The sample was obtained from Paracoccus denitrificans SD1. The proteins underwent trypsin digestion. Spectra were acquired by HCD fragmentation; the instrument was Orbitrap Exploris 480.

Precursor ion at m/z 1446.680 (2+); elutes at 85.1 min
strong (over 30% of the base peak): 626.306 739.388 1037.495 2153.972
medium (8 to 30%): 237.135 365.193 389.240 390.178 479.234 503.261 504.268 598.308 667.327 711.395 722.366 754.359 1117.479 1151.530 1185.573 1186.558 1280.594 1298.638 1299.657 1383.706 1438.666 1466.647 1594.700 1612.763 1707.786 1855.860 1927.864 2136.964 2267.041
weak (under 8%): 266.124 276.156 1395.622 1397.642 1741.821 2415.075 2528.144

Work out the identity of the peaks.
276.156 y(2) +EK; 389.240 y(3) +I; 504.268 y(4) +D; 667.327 y(5) +Y; 754.359 y(6) +S; 1037.495 y(8) +PW; 1151.530 y(9) +N; 1280.594 y(10) +E; 1395.622 y(11) +D; 1466.647 y(12) +A; 1594.700 y(14) +GA; 1707.786 y(15) +L; 1927.864 y(17) +GY; 2153.972 y(19) +PE; 2267.041 y(20) +L; 2528.144 y(22) +NF; 237.135 b(2) +VH; 365.193 b(3) +Q; 479.234 b(4) +N; 626.306 b(5) +F; 739.388 b(6) +L; 1185.573 b(10); 1298.638 b(11) +L; 1612.763 b(15); 1741.821 b(16) +E; 1855.860 b(17) +N; 2136.964 y(19)-NH3; 722.366 b(6)-NH3; 598.308 a(5); 711.395 a(6); 266.124 HQ internal; 390.178 QNF internal; 503.261 QNFL internal

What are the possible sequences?
- VHQNFLPEGYLGAADENPWSYDIEK (secure)